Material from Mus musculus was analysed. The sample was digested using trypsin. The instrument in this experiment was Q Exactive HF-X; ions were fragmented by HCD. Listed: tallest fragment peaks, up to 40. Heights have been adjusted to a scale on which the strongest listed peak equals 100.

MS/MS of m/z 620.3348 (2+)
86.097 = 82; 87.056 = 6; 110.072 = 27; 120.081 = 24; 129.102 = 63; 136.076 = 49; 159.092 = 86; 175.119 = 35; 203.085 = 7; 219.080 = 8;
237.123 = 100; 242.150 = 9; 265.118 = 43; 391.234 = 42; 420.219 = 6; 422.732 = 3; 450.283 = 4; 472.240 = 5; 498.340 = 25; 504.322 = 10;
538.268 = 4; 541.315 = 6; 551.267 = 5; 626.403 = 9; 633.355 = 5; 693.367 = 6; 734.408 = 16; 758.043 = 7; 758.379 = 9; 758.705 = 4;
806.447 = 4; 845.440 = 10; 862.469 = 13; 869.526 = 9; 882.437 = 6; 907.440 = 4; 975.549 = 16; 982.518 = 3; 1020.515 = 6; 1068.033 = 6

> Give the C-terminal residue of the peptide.
Lysine, symbol K.

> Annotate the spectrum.
391.234 y(3), 504.322 y(4), 633.355 y(5), 734.408 y(6), 862.469 y(7), 975.549 y(8), 265.118 b(2), 129.102 y(1)-18, 845.440 y(7)-17, 422.732 y(7)-18^2, 237.123 a(2), 242.150 internal-IQ, 472.240 internal-IQTE, 86.097 imm(L/I), 120.081 imm(F), 136.076 imm(Y)

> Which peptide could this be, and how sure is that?
TYIQTELPFK
Confidence: 99%